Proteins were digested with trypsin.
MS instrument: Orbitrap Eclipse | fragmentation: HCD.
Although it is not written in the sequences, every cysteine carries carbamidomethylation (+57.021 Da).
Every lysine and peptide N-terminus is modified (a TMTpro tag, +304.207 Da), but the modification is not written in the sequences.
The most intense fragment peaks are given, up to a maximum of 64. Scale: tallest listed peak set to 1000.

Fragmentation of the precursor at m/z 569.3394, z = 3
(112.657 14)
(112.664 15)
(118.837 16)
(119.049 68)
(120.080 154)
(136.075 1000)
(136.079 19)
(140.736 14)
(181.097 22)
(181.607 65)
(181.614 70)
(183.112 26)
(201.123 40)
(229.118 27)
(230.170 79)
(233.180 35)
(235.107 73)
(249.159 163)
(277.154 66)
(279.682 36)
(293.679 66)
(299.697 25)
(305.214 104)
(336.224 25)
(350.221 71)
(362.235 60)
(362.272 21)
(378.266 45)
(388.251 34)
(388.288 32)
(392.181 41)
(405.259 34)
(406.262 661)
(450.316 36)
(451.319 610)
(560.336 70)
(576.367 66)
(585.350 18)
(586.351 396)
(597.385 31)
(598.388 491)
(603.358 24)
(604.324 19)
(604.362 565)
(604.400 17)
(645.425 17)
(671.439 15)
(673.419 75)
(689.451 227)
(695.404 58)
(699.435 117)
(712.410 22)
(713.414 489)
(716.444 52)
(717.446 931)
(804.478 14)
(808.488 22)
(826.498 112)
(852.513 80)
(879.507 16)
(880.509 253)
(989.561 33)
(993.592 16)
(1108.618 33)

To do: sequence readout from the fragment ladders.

The precursor sits at m/z 569.3394 with charge 3+, so the neutral mass is 1704.996 Da.

y ions in order from the C-terminus, measured from water plus a proton (19.018):
y1 451.319: +432.301 = K(+304.21)
y2 598.388: +147.069 = F
y3 713.414: +115.026 = D
y4 826.498: +113.084 = L/I
y5 989.561: +163.063 = Y
Gap between the last y ion and the whole peptide (MH+): 716.44 = an open gap

With a proton (1.007) as the starting point, the b ladder from the N-terminus reads:
b1 406.262: +405.255 = T with the terminal +304.21
b3 604.362: +198.100 = a gap that could be P + T
b4 717.446: +113.084 = L/I
b5 880.509: +163.063 = Y
b6 993.592: +113.083 = L/I
b7 1108.618: +115.026 = D
From the final b ion to the full peptide (MH+, water subtracted): 579.38 = a gap that could be F + K(+304.21)

Sequence with mass gaps: T[198.100]LYLDFK. L is written for L/I.

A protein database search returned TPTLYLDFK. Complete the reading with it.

The gap of 198.100 is PT, calculated 198.100.
Its calculated mass is 1704.995 Da, and the precursor gives 1704.996.

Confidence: almost certain
Fragment assignments: 136.08 -> immonium Y; 717.45 -> b4; 406.26 -> b1; 451.32 -> y1; 604.36 -> b3; 598.39 -> y2; 713.41 -> y3; 586.35 -> b3-H2O; 880.51 -> b5; 689.45 -> a4; 249.16 -> int LY-CO; 120.08 -> immonium F; 699.44 -> b4-H2O; 826.50 -> y4; 305.21 -> tag ion; 852.51 -> a5; 277.15 -> int LY; 576.37 -> a3; 695.40 -> y3-H2O; 378.27 -> a1; 392.18 -> int YLD; 201.12 -> int LD-CO; 989.56 -> y5; 1108.62 -> b7; 229.12 -> int LD; 299.70 -> y2++; 808.49 -> y4-H2O; 993.59 -> b6